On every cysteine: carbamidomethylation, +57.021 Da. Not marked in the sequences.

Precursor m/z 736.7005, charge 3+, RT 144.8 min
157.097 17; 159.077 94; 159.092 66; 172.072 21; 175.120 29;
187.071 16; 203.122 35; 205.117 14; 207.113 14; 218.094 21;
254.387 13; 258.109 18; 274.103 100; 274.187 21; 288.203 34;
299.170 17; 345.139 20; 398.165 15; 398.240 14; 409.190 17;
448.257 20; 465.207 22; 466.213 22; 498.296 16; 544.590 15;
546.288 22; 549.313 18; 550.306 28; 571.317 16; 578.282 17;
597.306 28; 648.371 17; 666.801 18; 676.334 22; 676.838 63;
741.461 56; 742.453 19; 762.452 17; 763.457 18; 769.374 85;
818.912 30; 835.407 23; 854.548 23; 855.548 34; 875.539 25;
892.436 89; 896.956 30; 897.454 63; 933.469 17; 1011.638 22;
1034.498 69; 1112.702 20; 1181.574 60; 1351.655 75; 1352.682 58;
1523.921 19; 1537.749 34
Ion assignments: 175.120 -> y1 +R, 288.203 -> y2 +L, 546.288 -> y4 +EE, 1034.498 -> y8, 1181.574 -> y9 +F, 1351.655 -> y11 +GL, 676.334 -> y11 2+, 1537.749 -> y12 +W, 769.374 -> y12 2+, 818.912 -> y13 2+ +V, 896.956 -> y15 2+ +GV, 159.077 -> b2 +SA, 274.103 -> b3 +D, 345.139 -> b4 +A, 398.165 -> b5-H2O, 157.097 -> internal GV, 187.071 -> internal AD, 258.109 -> internal ADA, 299.170 -> internal AAGV, 159.092 -> immonium W, 897.454 -> y15 2+ isotope
Hits:
1) SADAAGVVWGLFNDMKEELR 90%
Molecular formula: C97H150N26O31S
Backbone bonds with an ion: 12 of 19
Source protein: Uncharacterized protein (NEMVEDRAFT_v1g248894, A8DVA3)
Location: 40-59
Residues the ladder does not order: S1-A2, G6-V7, G10-L11, N13-K16

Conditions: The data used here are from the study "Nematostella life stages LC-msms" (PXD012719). The analysed material came from Nematostella vectensis. Digested with trypsin. Peptides were fragmented with HCD and the spectra were recorded on Q Exactive.